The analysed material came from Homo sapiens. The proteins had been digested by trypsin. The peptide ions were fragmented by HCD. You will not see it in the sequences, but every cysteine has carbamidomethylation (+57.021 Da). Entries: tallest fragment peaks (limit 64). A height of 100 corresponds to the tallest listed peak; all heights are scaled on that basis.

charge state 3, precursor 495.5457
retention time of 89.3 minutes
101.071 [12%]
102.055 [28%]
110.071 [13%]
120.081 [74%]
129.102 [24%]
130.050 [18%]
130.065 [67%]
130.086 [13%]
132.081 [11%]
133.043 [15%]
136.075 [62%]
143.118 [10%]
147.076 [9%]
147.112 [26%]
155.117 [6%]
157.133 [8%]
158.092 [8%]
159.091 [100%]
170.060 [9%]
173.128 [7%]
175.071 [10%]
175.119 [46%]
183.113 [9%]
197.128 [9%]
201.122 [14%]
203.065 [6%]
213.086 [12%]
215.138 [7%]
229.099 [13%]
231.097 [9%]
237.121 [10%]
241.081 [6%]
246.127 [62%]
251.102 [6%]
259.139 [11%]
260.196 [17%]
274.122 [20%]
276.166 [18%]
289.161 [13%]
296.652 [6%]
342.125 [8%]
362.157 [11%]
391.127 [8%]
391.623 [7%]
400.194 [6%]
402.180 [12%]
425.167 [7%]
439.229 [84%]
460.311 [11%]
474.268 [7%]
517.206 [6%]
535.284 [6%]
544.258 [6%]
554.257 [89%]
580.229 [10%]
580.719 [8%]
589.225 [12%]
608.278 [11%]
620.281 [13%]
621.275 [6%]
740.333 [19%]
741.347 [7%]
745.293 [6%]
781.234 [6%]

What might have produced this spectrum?
* CLQDNNWDYTR (0.99)

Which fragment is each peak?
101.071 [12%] immonium Q
102.055 [28%] none
110.071 [13%] none
120.081 [74%] none
129.102 [24%] none
130.050 [18%] none
130.065 [67%] none
130.086 [13%] none
132.081 [11%] none
133.043 [15%] a1+
136.075 [62%] immonium Y
143.118 [10%] none
147.076 [9%] none
147.112 [26%] none
155.117 [6%] none
157.133 [8%] none
158.092 [8%] y1-NH3+
159.091 [100%] immonium W
170.060 [9%] none
173.128 [7%] none
175.071 [10%] none
175.119 [46%] y1+
183.113 [9%] none
197.128 [9%] none
201.122 [14%] none
203.065 [6%] none
213.086 [12%] none
215.138 [7%] none
229.099 [13%] none
231.097 [9%] none
237.121 [10%] none
241.081 [6%] none
246.127 [62%] a2+
251.102 [6%] none
259.139 [11%] y2-NH3+
260.196 [17%] none
274.122 [20%] b2+
276.166 [18%] y2+
289.161 [13%] none
296.652 [6%] none
342.125 [8%] none
362.157 [11%] y5-NH3++
391.127 [8%] none
391.623 [7%] none
400.194 [6%] none
402.180 [12%] b3+
425.167 [7%] none
439.229 [84%] y3+
460.311 [11%] none
474.268 [7%] none
517.206 [6%] b4+
535.284 [6%] none
544.258 [6%] none
554.257 [89%] y4+
580.229 [10%] none
580.719 [8%] none
589.225 [12%] none
608.278 [11%] none
620.281 [13%] none
621.275 [6%] none
740.333 [19%] y5+
741.347 [7%] none
745.293 [6%] b6+
781.234 [6%] none

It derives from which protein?
Nuclear RNA export factor 1 (NXF1, Q9UBU9), residues 588 to 598.

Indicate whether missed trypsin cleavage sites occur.
It has none.

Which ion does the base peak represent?
Peak at m/z 159.091, assigned immonium W: the immonium ion of tryptophan.

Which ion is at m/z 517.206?
The ion b4+ gives the peak at m/z 517.206; it corresponds to the first 4 residues (CLQD), charge 1+.